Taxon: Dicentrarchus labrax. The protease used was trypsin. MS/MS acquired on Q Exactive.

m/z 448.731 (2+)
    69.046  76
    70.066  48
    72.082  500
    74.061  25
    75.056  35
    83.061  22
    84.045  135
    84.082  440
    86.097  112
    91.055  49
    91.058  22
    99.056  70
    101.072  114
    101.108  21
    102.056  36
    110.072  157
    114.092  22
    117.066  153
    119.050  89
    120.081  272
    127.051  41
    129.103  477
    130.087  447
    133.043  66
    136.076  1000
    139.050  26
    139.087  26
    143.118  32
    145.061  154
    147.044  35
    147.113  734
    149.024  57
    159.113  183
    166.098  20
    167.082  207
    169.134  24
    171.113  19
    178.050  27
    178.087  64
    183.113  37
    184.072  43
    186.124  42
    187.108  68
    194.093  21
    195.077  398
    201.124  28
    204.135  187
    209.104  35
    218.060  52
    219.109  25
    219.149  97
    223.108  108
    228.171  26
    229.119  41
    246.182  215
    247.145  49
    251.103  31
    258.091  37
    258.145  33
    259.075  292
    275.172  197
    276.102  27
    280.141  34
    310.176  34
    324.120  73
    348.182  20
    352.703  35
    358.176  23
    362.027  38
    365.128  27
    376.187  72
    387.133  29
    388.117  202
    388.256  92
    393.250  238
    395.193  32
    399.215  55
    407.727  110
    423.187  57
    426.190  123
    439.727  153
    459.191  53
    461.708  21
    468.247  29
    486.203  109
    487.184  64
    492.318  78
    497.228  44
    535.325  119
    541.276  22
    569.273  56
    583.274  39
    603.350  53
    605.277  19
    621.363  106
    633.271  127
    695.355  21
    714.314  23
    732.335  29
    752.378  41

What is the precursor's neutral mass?
By the relation M = (m/z − 1.00728) × 2, M is 895.447 Da.

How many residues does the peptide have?
It has 7 residues.

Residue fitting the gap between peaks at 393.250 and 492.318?
Gap of 99.068 observed, consistent with residue mass 99.068 for valine (V).

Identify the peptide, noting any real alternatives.
QM(+15.99)EVFVK - 99%

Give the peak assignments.
y1 at 147.113, immonium V at 72.082, y1-H2O at 129.103, y1-NH3 at 130.087, immonium K-NH3 at 84.082, b2-NH3 at 259.075, immonium F at 120.081, y3 at 393.250, y2 at 246.182, b3-NH3 at 388.117, prec-H2O 2+ at 439.727, immonium E-H2O at 84.045, b5-H2O at 633.271, a1 at 101.072, b4-H2O at 486.203, y5 at 621.363, y4 at 492.318, y6-NH3 2+ at 376.187, b4-NH3 at 487.184, y5-H2O at 603.350, b2-H2O at 258.091, immonium E at 102.056, b6-H2O at 732.335, b3-H2O at 387.133, b2 at 276.102, y2-H2O at 228.171, immonium K at 101.108

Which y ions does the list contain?
y1, y2, y3, y4 and y5.

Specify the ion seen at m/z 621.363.
At m/z 621.363 the ion is y5, which denotes the last 5 residues (EVFVK), charge 1+.